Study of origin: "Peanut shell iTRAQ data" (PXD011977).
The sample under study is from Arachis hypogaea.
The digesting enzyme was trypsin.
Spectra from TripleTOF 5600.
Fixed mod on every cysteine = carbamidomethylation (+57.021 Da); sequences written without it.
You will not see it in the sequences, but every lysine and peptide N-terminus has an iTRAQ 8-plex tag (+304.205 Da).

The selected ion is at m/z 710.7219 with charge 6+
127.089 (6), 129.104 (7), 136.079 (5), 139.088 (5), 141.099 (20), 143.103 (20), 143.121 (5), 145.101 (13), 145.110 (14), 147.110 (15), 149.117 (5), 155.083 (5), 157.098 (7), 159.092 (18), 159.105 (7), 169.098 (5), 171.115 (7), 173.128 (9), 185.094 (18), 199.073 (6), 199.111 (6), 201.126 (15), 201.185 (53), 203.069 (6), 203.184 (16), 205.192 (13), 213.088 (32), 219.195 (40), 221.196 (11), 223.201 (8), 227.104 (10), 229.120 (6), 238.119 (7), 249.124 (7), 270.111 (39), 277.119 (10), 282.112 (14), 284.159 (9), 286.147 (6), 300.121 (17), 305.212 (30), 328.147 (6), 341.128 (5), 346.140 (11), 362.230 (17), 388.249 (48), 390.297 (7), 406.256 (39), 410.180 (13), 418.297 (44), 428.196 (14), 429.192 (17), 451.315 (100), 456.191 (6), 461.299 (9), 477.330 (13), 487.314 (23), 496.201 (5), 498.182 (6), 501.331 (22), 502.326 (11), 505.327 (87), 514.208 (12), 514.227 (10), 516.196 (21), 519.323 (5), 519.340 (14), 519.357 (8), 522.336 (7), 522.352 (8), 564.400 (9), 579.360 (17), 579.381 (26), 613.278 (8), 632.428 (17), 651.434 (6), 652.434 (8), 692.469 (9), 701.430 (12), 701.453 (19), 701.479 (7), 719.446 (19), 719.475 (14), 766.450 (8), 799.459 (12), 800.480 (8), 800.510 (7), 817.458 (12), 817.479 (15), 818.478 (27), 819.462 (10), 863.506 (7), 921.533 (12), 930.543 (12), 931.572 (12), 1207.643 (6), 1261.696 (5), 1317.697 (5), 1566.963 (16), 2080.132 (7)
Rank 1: ITLSVTQSKPETGEVIGVFESIQPSDTDLGAK (confidence 90%)
PTMs: only the fixed ones
Theoretical neutral mass: 4258.3352 Da
Mass error: -11.1 ppm
Intensity explained: 31%
Backbone bonds with an ion: 10 of 31
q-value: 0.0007
Order taken from the database: V5-K9, P10-Q23, P24-D28
Matched peaks:
451.315: y1
522.352: y2
579.381: y3
692.469: y4
1207.643: y9
418.297: b1
519.340: b2
632.428: b3
719.446: b4
1566.963: b9
505.327: y2-NH3
1317.697: y10-H2O
501.331: b2-H2O
701.453: b4-H2O
800.510: b5-H2O
390.297: a1
300.121: internal PSD
328.147: internal PET
613.278: internal PETGEV
305.212: whole tag